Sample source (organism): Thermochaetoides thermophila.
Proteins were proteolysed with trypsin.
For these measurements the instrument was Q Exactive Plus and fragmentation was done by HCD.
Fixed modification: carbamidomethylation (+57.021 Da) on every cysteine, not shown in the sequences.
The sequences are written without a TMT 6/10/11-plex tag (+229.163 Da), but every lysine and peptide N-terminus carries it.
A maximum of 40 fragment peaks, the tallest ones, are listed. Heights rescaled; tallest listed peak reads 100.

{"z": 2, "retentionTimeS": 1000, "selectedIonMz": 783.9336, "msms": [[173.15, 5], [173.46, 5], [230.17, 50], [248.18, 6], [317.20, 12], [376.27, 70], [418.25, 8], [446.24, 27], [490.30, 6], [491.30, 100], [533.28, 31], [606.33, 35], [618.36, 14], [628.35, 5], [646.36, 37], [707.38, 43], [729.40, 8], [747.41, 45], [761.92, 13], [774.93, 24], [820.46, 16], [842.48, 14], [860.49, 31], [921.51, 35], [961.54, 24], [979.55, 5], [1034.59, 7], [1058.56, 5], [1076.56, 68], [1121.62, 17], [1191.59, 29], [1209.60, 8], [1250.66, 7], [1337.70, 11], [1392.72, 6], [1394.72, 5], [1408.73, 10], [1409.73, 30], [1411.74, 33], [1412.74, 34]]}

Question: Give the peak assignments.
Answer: 376.27 is y1 | 491.30 is y2 | 606.33 is y3 | 707.38 is y4 | 820.46 is y5 | 921.51 is y6 | 1034.59 is y7 | 1121.62 is y8 | 1250.66 is y9 | 317.20 is b1 | 446.24 is b2 | 533.28 is b3 | 646.36 is b4 | 747.41 is b5 | 860.49 is b6 | 961.54 is b7 | 1076.56 is b8 | 1191.59 is b9 | 628.35 is b4-H2O | 729.40 is b5-H2O | 842.48 is b6-H2O | 1058.56 is b8-H2O | 418.25 is a2 | 618.36 is a4 | 774.93 is precursor-H2O 2+ | 230.17 is whole tag

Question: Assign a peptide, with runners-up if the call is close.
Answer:
1. SESITITN[Deamidated]DK (confident, 99%)

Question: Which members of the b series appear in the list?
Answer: b1, b2, b3, b4, b5, b6, b7, b8 and b9.